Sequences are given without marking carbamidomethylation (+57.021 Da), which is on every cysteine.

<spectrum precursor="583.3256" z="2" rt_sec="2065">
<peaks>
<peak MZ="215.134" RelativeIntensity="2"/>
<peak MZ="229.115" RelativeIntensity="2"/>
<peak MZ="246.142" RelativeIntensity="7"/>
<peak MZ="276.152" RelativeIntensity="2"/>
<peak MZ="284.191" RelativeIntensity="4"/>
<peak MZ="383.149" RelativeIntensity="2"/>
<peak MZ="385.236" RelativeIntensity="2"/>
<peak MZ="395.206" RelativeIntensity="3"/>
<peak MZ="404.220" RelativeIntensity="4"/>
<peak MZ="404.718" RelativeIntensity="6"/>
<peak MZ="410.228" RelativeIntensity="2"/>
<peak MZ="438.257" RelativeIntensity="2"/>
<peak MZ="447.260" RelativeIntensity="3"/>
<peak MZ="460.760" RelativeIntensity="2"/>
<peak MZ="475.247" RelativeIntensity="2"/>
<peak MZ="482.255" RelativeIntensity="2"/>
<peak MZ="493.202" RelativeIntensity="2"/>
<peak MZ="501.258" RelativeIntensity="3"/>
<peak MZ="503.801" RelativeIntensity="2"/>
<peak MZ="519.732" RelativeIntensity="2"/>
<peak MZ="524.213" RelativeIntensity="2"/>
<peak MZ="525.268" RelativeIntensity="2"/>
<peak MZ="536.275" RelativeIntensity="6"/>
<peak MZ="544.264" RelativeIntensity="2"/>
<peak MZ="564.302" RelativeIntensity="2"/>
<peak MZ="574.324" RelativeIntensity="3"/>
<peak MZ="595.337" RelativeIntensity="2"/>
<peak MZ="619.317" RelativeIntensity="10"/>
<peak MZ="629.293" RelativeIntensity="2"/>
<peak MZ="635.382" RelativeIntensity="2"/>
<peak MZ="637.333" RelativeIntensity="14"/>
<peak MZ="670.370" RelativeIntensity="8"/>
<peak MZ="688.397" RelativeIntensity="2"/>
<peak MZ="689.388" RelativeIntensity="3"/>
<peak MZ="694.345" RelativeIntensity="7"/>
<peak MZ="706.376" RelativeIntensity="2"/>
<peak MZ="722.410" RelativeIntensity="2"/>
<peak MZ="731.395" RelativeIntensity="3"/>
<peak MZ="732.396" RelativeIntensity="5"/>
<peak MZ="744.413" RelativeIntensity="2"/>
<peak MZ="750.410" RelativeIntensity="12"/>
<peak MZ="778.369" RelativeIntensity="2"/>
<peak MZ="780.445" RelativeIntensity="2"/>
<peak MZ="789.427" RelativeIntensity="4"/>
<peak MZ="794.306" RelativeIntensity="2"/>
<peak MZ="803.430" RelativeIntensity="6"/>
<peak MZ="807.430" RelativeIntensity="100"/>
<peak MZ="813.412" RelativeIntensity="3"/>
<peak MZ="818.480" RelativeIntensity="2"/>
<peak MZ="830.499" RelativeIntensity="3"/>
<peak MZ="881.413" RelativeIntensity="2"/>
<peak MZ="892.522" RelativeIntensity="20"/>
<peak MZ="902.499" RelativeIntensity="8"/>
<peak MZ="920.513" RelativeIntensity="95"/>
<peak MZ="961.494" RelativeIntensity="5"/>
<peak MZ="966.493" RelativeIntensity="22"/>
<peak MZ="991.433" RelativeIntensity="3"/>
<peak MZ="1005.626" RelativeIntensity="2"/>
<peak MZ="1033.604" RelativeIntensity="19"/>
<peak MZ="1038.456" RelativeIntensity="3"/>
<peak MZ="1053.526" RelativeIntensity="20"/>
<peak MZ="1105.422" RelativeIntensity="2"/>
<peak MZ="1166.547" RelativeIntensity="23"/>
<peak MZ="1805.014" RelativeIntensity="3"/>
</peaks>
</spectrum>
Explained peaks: 246.142 is y2+ +LN, 536.275 is b5+, 637.333 is b6+ +T, 750.410 is b7+ +L, 807.430 is b8+ +G, 404.220 is b8++, 920.513 is b9+ +L, 460.760 is b9++, 1033.604 is b10+ +L, 229.115 is y2-NH3+, 619.317 is b6-H2O+, 732.396 is b7-H2O+, 789.427 is b8-H2O+, 395.206 is b8-H2O++, 902.499 is b9-H2O+, 722.410 is a7+, 892.522 is a9+, 574.324 is prec-H2O++
Proposed sequence: IHGDLTLGLLN [99%]
Formula: C52H88N14O16
Calculated monoisotopic mass: 1164.6503 Da
Precursor error: -11.7 ppm
Share of listed intensity explained: 63%
Backbone bonds with an ion: 6 of 10
Protein match: Uncharacterized protein (PDIGIT_LOCUS1531, A0A9W4U503)
Protein's organism: Periconia digitata
Measured neutral mass: 1164.637 Da
Order not shown by the fragments: I1-L5

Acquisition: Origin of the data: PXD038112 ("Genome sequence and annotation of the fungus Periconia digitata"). Species of origin: Periconia digitata. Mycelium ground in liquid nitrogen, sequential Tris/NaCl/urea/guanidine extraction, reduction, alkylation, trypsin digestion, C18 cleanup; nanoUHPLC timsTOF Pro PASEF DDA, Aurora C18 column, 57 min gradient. The sample: strain: Y3 (CNCM I-4278); material: mycelium. The proteins underwent trypsin digestion. The measurements were made on timsTOF Pro.